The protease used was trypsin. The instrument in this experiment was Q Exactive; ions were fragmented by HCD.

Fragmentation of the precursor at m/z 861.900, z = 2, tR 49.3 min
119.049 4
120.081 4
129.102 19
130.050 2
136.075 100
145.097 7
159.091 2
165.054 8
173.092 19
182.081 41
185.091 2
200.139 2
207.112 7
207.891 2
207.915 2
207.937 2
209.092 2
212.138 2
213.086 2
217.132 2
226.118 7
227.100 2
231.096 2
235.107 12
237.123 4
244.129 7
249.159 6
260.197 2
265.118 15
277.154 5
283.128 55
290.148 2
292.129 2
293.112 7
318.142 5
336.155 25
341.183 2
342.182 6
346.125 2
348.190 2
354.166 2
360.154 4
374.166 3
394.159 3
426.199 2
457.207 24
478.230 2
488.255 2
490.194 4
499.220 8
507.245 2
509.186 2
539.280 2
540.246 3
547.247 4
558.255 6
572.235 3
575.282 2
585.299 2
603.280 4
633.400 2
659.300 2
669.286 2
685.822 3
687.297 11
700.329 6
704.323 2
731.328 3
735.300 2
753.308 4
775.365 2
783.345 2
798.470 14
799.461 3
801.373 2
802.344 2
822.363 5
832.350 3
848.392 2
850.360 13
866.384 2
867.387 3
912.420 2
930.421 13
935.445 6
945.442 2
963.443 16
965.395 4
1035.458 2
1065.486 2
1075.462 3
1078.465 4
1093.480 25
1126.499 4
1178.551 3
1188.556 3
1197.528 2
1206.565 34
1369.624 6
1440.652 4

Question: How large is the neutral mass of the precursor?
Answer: The m/z less the proton mass (1.00728), all multiplied by 2, is 1721.785 Da.

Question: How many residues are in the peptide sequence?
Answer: 14 amino acid residues.

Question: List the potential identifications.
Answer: KDPPFDTEYIYATY
Confidence: high, 99%
Also possible: none found

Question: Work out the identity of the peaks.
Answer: 136.075 Y immonium | 283.128 y2 | 182.081 y1 | 1206.565 b10 | 1093.480 b9 | 336.155 y3-H2O | 457.207 internal-DPPF | 173.092 internal-AT | 265.118 y2-H2O | 930.421 b8 | 235.107 internal-YA | 687.297 internal-PPFDTE | 499.220 y4-H2O | 226.118 b2-H2O | 145.097 internal-AT-CO | 244.129 b2 | 293.112 internal-EY | 207.112 internal-YA-CO | 1369.624 b11 | 558.255 internal-PPFDT | 249.159 internal-YI-CO | 342.182 internal-PPF | 700.329 b6 | 277.154 internal-YI | 360.154 internal-PFD | 1440.652 b12 | 120.081 F immonium | 547.247 b9++ | 753.308 internal-PFDTEY | 394.159 internal-TEY | 1188.556 b10-H2O | 1075.462 b9-H2O | 231.096 internal-TE | 341.183 b3 | 185.091 internal-DP-CO | 585.299 b5 | 509.186 internal-DTEY | 346.125 internal-DTE | 354.166 y3 | 348.190 internal-IYA | 801.373 b7 | 912.420 b8-H2O | 213.086 internal-DP | 1065.486 a9 | 227.100 b2-NH3 | 507.245 internal-TEYI | 775.365 y6-H2O

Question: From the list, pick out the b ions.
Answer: b2, b3, b5, b6, b7, b8, b9, b10, b11 and b12.

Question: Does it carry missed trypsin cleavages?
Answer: 1 missed, following K1.